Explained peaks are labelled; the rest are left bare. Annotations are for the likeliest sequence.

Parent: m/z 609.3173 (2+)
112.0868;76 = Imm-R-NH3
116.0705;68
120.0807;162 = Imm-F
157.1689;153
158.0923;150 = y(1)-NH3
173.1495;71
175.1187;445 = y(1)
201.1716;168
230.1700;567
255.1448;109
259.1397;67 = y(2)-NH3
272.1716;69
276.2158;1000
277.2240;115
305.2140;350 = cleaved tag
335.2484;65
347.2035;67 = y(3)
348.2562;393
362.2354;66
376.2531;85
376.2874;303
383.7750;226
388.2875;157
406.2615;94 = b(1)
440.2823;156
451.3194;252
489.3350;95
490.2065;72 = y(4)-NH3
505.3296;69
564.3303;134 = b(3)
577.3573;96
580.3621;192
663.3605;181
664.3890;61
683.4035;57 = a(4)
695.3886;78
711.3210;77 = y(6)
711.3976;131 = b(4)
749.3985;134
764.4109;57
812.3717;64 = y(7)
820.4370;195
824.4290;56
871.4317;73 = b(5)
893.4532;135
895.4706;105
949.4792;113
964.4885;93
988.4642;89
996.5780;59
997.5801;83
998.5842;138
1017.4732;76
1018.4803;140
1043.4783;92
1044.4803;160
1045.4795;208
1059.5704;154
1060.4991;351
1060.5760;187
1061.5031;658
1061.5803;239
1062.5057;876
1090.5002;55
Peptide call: [TMTpro]-TTGFC[Carbamidomethyl]ATR
How sure: 90%
Elemental formula: C45[13C]7H85N13[15N]2O16S; Theoretical neutral mass: 1216.6195 Da; Error: +0.5 ppm; Bond coverage: 6 of 7; Species: Homo sapiens; Stretches of unproven order: A6-T7

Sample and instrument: Source organism: Homo sapiens. The peptides result from digestion with trypsin. Instrument and fragmentation method: Orbitrap Exploris 480, HCD.